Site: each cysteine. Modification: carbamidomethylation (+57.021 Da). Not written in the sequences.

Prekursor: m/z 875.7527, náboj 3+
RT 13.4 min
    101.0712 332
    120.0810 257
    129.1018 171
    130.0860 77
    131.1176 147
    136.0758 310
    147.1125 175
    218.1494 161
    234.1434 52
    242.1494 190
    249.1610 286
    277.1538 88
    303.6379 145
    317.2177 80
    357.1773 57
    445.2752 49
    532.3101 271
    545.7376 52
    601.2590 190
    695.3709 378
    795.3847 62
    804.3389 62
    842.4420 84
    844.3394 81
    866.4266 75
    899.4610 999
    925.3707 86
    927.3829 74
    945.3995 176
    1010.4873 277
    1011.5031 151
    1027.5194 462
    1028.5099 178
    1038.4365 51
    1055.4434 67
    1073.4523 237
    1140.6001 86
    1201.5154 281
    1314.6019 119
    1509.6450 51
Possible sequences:
1) QRIYEDHDATQQLQGFYSQVAK	strong
Mods: none; Formula: C115H173N33O38; Bond coverage: 10 of 21; Protein: Inter-alpha-trypsin inhibitor heavy chain H1 (ITIH1, P19827); Position in protein: 456-477; Species: Homo sapiens
Fragment matches: y1 at 147.1125 | y2 at 218.1494 | y3 at 317.2177 | y4 at 445.2752 | y5 at 532.3101 | y6 at 695.3709 | y7 at 842.4420 | y8 at 899.4610 | y9 at 1027.5194 | y10 at 1140.6001 | y1-H2O at 129.1018 | y1-NH3 at 130.0860 | y9-NH3 at 1010.4873 | a1 at 101.0712 | internal QL at 242.1494 | internal IY-CO at 249.1610 | internal IY at 277.1538 | Imm-F at 120.0810 | Imm-Y at 136.0758

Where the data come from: The material is from Homo sapiens. Spectra were acquired by HCD fragmentation.